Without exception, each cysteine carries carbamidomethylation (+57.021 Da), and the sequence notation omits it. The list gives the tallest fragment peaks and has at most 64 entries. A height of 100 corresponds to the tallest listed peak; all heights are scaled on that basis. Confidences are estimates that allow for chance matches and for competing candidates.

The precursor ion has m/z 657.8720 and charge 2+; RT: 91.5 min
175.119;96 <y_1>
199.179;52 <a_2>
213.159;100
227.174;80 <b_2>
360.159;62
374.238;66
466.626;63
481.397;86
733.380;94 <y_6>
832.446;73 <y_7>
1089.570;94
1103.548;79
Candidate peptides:
* LLANAVTLQSER (90%)
Modifications: none
Elemental formula: C56H99N17O19
Calculated monoisotopic mass: 1313.7303 Da
Share of listed intensity explained: 42%
Bond coverage: 4 of 11
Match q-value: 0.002
From protein: Precorrin-6Y C(5,15)-methyltransferase [decarboxylating] (cobL, Q9HZU0)
Precursor neutral mass: 1313.729 Da
Residues the ladder does not order: A3-A5, T7-E11

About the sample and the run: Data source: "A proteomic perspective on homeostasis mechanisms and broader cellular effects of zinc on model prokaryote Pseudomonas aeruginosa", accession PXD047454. This sample is of Pseudomonas aeruginosa PAO1 origin. Cell pellets lysed in HEPES/SDS, benzonase, DTT/iodoacetamide, magnetic bead (SP3-like) clean-up, trypsin digestion; C18 nanoLC 240-min gradient on Q Exactive, DDA top10 and DIA 24 m/z windows. Sample conditions: material: cells; medium: M9 minimal medium; time: 16 h (mid-log phase). enzyme=trypsin. MS instrument: Q Exactive.